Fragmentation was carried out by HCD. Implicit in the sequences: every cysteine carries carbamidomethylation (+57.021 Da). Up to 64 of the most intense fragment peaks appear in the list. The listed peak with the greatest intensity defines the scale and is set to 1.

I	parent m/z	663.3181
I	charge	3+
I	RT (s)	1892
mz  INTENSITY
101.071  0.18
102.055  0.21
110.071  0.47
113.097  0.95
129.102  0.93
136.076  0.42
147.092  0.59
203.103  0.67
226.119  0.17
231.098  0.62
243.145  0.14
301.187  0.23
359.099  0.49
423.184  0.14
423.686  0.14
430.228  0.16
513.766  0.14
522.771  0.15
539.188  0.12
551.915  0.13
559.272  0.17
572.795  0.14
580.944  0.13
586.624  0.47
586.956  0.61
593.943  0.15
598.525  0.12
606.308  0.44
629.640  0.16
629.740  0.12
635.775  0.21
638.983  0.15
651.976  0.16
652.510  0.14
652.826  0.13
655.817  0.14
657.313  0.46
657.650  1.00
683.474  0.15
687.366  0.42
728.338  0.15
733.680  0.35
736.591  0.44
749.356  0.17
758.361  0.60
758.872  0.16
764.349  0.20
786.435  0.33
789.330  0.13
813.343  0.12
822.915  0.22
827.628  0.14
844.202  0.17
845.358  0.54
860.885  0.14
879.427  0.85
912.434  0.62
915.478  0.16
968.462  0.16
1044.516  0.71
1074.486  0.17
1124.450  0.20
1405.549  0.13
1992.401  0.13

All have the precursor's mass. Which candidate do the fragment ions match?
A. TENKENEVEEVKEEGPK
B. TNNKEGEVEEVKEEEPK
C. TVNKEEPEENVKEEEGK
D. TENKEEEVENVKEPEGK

A: TENKENEVEEVKEEGPK.

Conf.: secure
Matched peaks: 102.055 immonium E, 129.102 y1-18, 203.103 a2, 231.098 b2, 243.145 NK internal, 301.187 y3, 423.184 b7^2, 423.686 b7^2 isotope, 430.228 y4, 559.272 y5, 586.624 y15^3, 586.956 y15^3 isotope, 629.640 y16^3, 657.313 p-18^3, 657.650 p-17^3, 687.366 y6, 749.356 y13-18^2, 758.361 y13^2, 786.435 y7, 845.358 b7, 879.427 y15^2, 915.478 y8, 1044.516 y9